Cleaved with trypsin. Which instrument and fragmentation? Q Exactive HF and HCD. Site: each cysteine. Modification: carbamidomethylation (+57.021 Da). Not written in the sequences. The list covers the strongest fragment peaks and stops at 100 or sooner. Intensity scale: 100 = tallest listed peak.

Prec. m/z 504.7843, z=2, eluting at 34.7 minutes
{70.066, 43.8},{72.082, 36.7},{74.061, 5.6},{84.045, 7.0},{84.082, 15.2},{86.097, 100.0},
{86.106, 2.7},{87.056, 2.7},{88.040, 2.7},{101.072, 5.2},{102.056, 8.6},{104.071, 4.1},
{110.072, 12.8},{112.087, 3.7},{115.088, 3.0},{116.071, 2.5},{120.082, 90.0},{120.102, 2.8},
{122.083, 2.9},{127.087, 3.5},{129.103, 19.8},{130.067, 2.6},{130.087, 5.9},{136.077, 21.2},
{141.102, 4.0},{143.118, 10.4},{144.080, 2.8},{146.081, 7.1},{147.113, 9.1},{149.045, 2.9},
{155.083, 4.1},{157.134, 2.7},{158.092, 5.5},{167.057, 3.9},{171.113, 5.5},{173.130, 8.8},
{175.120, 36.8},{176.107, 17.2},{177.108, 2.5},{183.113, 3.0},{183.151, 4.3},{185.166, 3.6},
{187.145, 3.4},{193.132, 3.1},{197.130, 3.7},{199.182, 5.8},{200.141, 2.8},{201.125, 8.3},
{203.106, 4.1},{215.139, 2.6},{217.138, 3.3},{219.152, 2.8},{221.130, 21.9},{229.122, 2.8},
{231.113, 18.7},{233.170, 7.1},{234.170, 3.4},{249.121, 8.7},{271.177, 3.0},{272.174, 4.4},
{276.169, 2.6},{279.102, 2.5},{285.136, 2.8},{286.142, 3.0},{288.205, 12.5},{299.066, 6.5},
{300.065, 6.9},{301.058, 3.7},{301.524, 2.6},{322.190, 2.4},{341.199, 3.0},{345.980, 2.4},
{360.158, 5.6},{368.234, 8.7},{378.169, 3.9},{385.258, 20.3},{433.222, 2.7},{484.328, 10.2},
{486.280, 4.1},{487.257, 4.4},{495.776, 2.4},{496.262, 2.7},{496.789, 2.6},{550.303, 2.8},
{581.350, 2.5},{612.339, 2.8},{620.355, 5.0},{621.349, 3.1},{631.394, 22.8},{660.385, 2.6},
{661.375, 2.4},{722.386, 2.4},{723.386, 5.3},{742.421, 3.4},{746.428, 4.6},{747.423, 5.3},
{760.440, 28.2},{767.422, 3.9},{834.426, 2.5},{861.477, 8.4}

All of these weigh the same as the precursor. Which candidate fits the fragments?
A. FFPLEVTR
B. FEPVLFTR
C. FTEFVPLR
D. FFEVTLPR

Answer C: FTEFVPLR. b and y ions matched to peaks: 4 for A, 4 for B, 9 for C and 5 for D.

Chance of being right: 0.99
Matched peaks: [(70.066, "immonium P"), (72.082, "immonium V"), (74.061, "immonium T"), (84.045, "immonium E-H2O"), (86.097, "immonium L/I"), (102.056, "immonium E"), (112.087, "immonium R-NH3"), (120.082, "immonium F"), (158.092, "y1-NH3"), (175.120, "y1"), (197.130, "int VP"), (221.130, "a2"), (231.113, "b2-H2O"), (249.121, "b2"), (271.177, "y2-NH3"), (288.205, "y2"), (360.158, "b3-H2O"), (368.234, "y3-NH3"), (378.169, "b3"), (385.258, "y3"), (484.328, "y4"), (495.776, "prec-H2O^2"), (496.262, "prec-NH3^2"), (631.394, "y5"), (742.421, "y6-H2O"), (760.440, "y6"), (861.477, "y7")]